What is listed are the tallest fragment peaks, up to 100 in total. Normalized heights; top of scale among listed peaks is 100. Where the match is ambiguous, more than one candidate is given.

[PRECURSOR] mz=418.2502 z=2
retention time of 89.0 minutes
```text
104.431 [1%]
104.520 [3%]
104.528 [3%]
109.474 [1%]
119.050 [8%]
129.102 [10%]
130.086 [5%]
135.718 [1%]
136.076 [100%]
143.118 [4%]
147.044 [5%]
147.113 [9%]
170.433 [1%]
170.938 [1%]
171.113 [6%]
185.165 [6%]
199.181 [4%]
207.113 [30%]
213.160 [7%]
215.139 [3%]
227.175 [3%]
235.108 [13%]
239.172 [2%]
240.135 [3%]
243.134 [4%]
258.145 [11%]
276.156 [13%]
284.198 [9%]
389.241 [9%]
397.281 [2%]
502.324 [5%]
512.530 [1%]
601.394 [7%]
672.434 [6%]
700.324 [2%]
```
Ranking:
  YAVIIEK (very high, 99%)
Formula: C40H66N8O11
Theoretical neutral mass: 834.4851 Da
Precursor error: +0.9 ppm
Share of listed intensity explained: 89%
Backbone bonds with an ion: 6 of 6
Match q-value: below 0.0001
Protein: Phosphoenolpyruvate synthase (ppsA, A0ABR4RGW5)
Taxon: Bordetella bronchiseptica
Order not fixed by the main ion series: none
What each peak is: {"136.076": "imm Y", "207.113": "a2", "235.108": "b2", "276.156": "y2", "258.145": "y2-H2O", "129.102": "y1-H2O", "389.241": "y3", "147.113": "y1", "284.198": "internal AVI", "213.160": "internal VI", "601.394": "y5", "185.165": "internal VI-CO", "672.434": "y6", "171.113": "internal AV", "130.086": "y1-NH3", "502.324": "y4", "199.181": "internal II-CO", "143.118": "internal AV-CO", "243.134": "internal IE", "215.139": "internal IE-CO", "227.175": "internal II", "397.281": "internal AVII"}

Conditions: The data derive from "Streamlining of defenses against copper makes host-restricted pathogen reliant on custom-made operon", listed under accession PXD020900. Source species: Bordetella bronchiseptica. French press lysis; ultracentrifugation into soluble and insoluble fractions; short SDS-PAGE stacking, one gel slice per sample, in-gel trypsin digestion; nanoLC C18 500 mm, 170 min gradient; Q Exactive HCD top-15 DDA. Conditions of this sample: material: cells; medium: Stainer-Scholte medium. Protease used: trypsin. Measured on Q Exactive.